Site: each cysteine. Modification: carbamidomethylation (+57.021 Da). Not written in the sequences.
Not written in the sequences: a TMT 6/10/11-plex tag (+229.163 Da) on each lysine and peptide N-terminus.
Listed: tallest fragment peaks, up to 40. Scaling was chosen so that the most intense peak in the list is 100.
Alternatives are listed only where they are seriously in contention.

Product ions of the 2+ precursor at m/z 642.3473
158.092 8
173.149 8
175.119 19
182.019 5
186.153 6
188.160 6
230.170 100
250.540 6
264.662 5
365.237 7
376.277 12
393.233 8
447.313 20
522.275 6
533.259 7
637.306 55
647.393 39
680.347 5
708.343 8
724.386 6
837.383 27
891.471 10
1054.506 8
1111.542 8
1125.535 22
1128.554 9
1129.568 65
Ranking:
1. YEDAEAK (confident, 99%)
Calculated mass: 1282.6811 Da | Matched intensity: 61% | Backbone bonds with an ion: 6 of 6 | From protein: cGMP-dependent protein kinase 1 (PRKG1, Q13976) | Species: Homo sapiens | Neutral mass: 1282.680 Da | Order taken from the database: none
What each peak is:
376.277	y1
447.313	y2
647.393	y4
891.471	y6
393.233	b1
522.275	b2
637.306	b3
708.343	b4
837.383	b5
365.237	a1
680.347	a4
230.170	whole tag

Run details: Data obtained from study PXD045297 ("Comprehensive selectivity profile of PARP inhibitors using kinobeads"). Sample organism: Homo sapiens. Lysate mix (HEK293, K-562, placenta, HepG2) incubated with kinobeads and inhibitor dose series (30 uM start, 5-fold dilution); TMT labelled, no offline fractionation, Orbitrap LC-MS/MS. Sample conditions: material: lysate mix of HEK293, K-562, HepG2 cells and placenta; method: kinobeads pull-down, TMT labelled. The proteins were cleaved with trypsin.